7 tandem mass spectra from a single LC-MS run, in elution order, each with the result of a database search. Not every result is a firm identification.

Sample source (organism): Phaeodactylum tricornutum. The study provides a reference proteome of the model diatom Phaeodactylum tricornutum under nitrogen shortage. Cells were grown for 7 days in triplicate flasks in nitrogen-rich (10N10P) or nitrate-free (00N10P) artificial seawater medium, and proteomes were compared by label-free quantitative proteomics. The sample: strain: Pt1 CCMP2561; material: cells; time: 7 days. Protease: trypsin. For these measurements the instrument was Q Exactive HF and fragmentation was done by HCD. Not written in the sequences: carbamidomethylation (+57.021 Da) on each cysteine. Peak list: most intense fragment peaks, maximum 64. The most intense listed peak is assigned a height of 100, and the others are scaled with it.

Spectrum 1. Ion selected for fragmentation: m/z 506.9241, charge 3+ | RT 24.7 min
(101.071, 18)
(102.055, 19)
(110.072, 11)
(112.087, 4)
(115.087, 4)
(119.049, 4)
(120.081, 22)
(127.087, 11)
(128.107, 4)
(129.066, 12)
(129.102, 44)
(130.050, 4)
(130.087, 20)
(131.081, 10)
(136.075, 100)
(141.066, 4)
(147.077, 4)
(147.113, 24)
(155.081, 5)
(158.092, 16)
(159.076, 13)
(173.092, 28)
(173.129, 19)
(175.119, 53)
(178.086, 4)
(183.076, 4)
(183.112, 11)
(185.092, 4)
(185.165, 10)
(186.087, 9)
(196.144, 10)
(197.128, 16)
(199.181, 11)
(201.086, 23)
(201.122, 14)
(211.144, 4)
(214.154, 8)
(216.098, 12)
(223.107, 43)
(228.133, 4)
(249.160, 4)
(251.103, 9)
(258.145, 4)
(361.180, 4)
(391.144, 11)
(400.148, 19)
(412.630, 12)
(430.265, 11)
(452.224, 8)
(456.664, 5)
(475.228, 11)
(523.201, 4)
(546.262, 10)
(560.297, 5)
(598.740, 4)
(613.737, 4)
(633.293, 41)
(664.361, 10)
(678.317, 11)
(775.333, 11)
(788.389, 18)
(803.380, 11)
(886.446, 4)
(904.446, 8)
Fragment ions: 175.119 -> y1, 361.180 -> y3, 475.228 -> y4, 546.262 -> y5, 633.293 -> y6, 904.446 -> y9, 201.086 -> b2, 158.092 -> y1-NH3, 183.076 -> b2-H2O, 173.092 -> a2, 258.145 -> internal VGT, 101.071 -> Q immonium, 102.055 -> E immonium, 112.087 -> R-NH3 immonium
Sequence: AEVSQVGTISANADR with an M+1 precursor
Match probability: 99%
PTMs: none
Calculated monoisotopic mass: 1516.7481 Da
From protein: Mitochondria-targeted chaperonin (CPN60_1, B7FQ72)
Observed mass: 1517.750 Da (M+1 peak)

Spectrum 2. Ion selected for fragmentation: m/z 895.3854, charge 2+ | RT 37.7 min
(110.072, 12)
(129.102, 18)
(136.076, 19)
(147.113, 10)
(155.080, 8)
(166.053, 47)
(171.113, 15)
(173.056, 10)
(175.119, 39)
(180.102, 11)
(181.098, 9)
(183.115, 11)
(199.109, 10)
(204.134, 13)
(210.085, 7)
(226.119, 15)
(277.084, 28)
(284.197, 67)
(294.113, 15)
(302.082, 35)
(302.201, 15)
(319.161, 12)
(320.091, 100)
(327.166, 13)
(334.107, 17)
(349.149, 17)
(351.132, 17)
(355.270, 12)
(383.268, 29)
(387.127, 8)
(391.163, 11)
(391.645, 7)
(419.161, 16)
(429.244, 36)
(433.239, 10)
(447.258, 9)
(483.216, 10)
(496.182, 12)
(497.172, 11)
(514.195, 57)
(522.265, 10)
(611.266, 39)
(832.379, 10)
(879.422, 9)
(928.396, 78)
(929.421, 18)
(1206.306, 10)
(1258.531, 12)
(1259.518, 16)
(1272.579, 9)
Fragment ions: 147.113 -> y1, 204.134 -> y2, 319.161 -> y3, 611.266 -> y5, 928.396 -> y8, 1258.531 -> y11, 173.056 -> b2, 320.091 -> b3, 419.161 -> b4, 129.102 -> y1-H2O, 302.082 -> b3-H2O, 391.163 -> a4, 136.076 -> Y immonium
Sequence: N[Deamidated]GM[Oxidation]VLSNEPGYYEDGK
Match probability: 98%
PTMs: deamidation on N1 and oxidation on M3
Calculated monoisotopic mass: 1788.7512 Da
From protein: Xaa-Pro aminopeptidase (PHATRDRAFT_11174, B7FVG8)
Observed mass: 1788.756 Da

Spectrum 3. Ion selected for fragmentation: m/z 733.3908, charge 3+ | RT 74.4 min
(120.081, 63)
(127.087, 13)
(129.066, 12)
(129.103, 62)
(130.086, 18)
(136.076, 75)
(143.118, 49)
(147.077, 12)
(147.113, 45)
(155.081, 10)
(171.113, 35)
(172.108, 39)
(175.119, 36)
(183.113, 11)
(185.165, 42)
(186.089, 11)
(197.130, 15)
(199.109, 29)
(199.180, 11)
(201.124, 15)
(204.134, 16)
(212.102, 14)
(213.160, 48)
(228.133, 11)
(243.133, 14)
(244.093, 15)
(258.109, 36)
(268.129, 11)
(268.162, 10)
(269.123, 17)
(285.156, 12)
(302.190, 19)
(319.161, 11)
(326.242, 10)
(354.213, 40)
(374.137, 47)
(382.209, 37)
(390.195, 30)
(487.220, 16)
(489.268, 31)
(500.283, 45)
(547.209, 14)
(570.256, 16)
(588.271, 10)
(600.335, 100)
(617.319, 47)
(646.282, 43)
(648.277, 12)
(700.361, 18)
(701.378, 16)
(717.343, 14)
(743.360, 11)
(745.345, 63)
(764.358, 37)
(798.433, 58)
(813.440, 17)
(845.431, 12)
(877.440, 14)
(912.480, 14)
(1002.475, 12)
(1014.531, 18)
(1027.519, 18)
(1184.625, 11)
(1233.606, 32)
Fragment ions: 147.113 -> y1, 204.134 -> y2, 390.195 -> y4, 600.335 -> y6, 701.378 -> y7, 798.433 -> y8, 912.480 -> y9, 171.113 -> b2, 268.162 -> b3, 1014.531 -> b10, 129.103 -> y1-H2O, 130.086 -> y1-NH3, 813.440 -> y16-H2O(2+), 143.118 -> a2, 244.093 -> internal GEG, 285.156 -> internal GIN, 382.209 -> internal GINP, 646.282 -> internal PN[Deamidated]GNYV, 136.076 -> Y immonium
Sequence: AVPN[Deamidated]GNYVVVTGINPTPLGEGK with an M+1 precursor
Match probability: 60%
Other candidates: AVPNGN[Deamidated]YVVVTGINPTPLGEGK with an M+1 precursor, 25%
From protein: formate--tetrahydrofolate ligase (FTHFS, B7G9X0)
Observed mass: 2197.151 Da (M+1 peak)

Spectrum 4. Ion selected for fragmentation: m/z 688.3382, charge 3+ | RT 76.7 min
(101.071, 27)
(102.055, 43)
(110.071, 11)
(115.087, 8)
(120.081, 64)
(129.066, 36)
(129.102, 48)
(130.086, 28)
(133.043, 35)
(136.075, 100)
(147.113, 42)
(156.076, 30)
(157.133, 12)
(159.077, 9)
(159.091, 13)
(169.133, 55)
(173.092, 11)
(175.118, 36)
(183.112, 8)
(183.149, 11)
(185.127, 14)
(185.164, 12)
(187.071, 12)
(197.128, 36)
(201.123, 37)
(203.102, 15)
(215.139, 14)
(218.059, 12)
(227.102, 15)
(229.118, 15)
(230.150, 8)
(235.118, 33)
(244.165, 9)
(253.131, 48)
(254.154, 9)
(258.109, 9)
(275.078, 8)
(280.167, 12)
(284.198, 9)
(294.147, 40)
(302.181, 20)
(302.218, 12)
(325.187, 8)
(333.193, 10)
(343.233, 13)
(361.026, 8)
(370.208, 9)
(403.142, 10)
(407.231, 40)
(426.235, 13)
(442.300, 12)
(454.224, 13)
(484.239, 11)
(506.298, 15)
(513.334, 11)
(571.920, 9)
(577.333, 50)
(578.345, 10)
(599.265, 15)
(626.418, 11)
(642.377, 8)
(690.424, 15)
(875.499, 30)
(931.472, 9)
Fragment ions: 147.113 -> y1, 294.147 -> y2, 407.231 -> y3, 506.298 -> y4, 577.333 -> y5, 690.424 -> y6, 875.499 -> y9, 129.066 -> b2, 258.109 -> b3, 454.224 -> b5, 129.102 -> y1-H2O, 130.086 -> y1-NH3, 230.150 -> y2-CH4SO, 343.233 -> y3-CH4SO, 442.300 -> y4-CH4SO, 513.334 -> y5-CH4SO, 626.418 -> y6-CH4SO, 101.071 -> a2, 426.235 -> a5, 275.078 -> internal GCG, 284.198 -> internal LAV, 403.142 -> internal TADD, 484.239 -> internal PVTAD, 599.265 -> internal PVTADD, 102.055 -> E immonium, 133.043 -> C(cam) immonium
Sequence: AGEPVTADDLGCGGALAVLM[Oxidation]K with an M+2 precursor
Match probability: 99%
PTMs: oxidation on M20
Calculated monoisotopic mass: 2059.9918 Da
From protein: formate--tetrahydrofolate ligase (FTHFS, B7G9X0)
Observed mass: 2061.993 Da (M+2 peak)

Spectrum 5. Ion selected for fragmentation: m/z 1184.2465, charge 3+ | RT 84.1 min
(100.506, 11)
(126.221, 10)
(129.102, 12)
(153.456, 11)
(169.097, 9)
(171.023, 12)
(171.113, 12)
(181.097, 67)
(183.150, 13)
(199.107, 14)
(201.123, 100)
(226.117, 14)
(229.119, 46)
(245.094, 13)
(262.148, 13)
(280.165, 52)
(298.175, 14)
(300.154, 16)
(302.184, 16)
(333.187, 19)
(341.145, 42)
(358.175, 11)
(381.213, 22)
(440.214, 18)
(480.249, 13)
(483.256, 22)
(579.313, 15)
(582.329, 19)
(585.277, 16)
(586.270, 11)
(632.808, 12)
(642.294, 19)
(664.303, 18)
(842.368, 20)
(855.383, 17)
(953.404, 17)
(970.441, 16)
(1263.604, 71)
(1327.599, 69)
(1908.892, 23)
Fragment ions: 262.148 -> y2, 333.187 -> y3, 585.277 -> y5, 642.294 -> y6, 842.368 -> y8, 970.441 -> y9, 1327.599 -> y12, 664.303 -> y12(2+), 1908.892 -> y18, 229.119 -> b2, 300.154 -> b3, 953.404 -> y9-NH3, 1263.604 -> y12-CH4SO, 480.249 -> b5-H2O, 579.313 -> b6-H2O, 201.123 -> a2, 169.097 -> internal AP, 171.113 -> internal VA, 181.097 -> internal PT-H2O, 199.107 -> internal PT, 226.117 -> internal PQ, 245.094 -> internal PM[Oxidation], 280.165 -> internal PTV-H2O, 298.175 -> internal PTV, 341.145 -> internal PQD, 358.175 -> internal PM[Oxidation]I, 440.214 -> internal PQDV, 483.256 -> internal PITGN
Sequence: DIAPTVTWGTSPQDVAPITGNVPM[Oxidation]IQAEGHDASR with an M+3 precursor
Match probability: 90%
PTMs: oxidation on M24
Calculated monoisotopic mass: 3546.7049 Da
From protein: 3-isopropylmalate dehydratase (PHATRDRAFT_24772, B7FPZ8)
Observed mass: 3549.718 Da (M+3 peak)

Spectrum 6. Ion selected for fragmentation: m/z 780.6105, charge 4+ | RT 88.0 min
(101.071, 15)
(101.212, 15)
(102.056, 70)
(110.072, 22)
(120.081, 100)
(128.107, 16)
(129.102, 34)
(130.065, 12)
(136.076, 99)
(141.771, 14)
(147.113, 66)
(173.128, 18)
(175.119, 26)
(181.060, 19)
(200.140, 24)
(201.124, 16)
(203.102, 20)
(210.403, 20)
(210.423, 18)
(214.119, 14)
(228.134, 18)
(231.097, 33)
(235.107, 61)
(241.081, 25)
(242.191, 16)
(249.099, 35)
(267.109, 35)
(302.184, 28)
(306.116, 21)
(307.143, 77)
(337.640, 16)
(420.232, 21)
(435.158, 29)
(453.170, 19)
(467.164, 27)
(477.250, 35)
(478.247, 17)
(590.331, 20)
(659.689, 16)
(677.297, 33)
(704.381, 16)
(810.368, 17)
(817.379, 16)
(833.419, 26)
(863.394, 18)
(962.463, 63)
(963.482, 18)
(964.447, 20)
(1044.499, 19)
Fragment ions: 147.113 -> y1, 307.143 -> y2, 420.232 -> y3, 477.250 -> y4, 590.331 -> y5, 704.381 -> y6, 833.419 -> y7, 962.463 -> y8, 267.109 -> b2, 453.170 -> b4, 810.368 -> b7, 129.102 -> y1-H2O, 249.099 -> b2-H2O, 306.116 -> b3-H2O, 435.158 -> b4-H2O, 102.056 -> a1, 173.128 -> internal LS-CO, 200.140 -> internal NI-CO, 201.124 -> internal LS, 228.134 -> internal NI, 235.107 -> internal FS, 110.072 -> H immonium, 120.081 -> F immonium
Sequence: EHGEPLFSSHM[Oxidation]LDLSEESLEENIGICK with an M+3 precursor
Match probability: 90%
PTMs: oxidation on M11
Calculated monoisotopic mass: 3115.4114 Da
Observed mass: 3118.413 Da (M+3 peak)

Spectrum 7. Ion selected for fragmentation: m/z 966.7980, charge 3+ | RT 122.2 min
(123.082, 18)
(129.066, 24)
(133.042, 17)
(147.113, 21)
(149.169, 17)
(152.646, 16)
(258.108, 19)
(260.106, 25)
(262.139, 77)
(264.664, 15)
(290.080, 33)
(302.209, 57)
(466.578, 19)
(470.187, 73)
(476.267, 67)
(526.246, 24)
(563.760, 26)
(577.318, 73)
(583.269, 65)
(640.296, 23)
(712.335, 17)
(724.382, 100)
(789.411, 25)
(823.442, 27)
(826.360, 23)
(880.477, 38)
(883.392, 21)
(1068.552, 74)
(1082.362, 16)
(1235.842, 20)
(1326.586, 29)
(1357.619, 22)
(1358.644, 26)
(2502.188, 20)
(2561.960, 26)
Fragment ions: 147.113 -> y1, 262.139 -> y2, 476.267 -> y4, 577.318 -> y5, 724.382 -> y6, 823.442 -> y7, 880.477 -> y8, 1068.552 -> y10, 1357.619 -> y12, 470.187 -> b4, 583.269 -> b5, 640.296 -> b6, 826.360 -> b7, 883.392 -> b8, 1326.586 -> b13, 129.066 -> internal GA, 258.108 -> internal GAE, 260.106 -> internal VC, 290.080 -> internal CE, 526.246 -> internal PEEIG, 133.042 -> C(cam) immonium
Sequence: NPEEIGWGSVGAEIVCESTGVFTTIDK with an M+3 precursor
Match probability: 99%
PTMs: only the fixed ones
Calculated monoisotopic mass: 2894.3644 Da
From protein: Glyceraldehyde-3-phosphate dehydrogenase (GapC2, Q9M7R3)
Observed mass: 2897.372 Da (M+3 peak)